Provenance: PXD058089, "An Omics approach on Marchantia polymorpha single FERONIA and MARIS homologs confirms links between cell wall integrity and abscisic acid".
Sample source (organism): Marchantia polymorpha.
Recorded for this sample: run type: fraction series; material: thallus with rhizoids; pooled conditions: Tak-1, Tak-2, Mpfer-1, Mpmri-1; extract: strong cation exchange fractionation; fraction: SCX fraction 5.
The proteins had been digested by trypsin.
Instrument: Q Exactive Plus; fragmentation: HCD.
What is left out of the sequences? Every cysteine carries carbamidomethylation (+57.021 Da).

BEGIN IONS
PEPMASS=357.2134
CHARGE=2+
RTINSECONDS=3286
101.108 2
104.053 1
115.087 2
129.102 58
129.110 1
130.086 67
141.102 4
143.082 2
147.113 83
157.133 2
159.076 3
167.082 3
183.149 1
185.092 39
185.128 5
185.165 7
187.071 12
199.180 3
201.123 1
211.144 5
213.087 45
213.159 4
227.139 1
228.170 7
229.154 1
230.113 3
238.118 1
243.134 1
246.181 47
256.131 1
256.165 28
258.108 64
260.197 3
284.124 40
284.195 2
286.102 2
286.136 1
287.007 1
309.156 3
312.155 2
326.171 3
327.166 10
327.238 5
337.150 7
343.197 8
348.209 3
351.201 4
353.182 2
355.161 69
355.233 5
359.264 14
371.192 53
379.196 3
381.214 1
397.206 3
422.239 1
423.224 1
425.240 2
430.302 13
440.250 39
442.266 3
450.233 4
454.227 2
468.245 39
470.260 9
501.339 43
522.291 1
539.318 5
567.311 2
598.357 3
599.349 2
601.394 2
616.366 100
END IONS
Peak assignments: 147.113 y1 | 260.197 y2 | 430.302 y4 | 501.339 y5 | 616.366 y6 | 213.087 b2 | 284.124 b3 | 397.206 b4 | 454.227 b5 | 567.311 b6 | 129.102 y1-18 | 130.086 y1-17 | 598.357 y6-18 | 379.196 b4-18 | 185.092 a2 | 256.131 a3 | 539.318 a6 | 348.209 prec-18(2+) | 157.133 int(AL-28) | 159.076 int(DA-28) | 185.128 int(AL) | 187.071 int(DA) | 284.195 int(LGL) | 355.233 int(ALGL) | 101.108 immonium K
Possible sequences:
1. PDALGLK, 60%
2. DPALGLK, 10%
These differ by one swap of neighbours.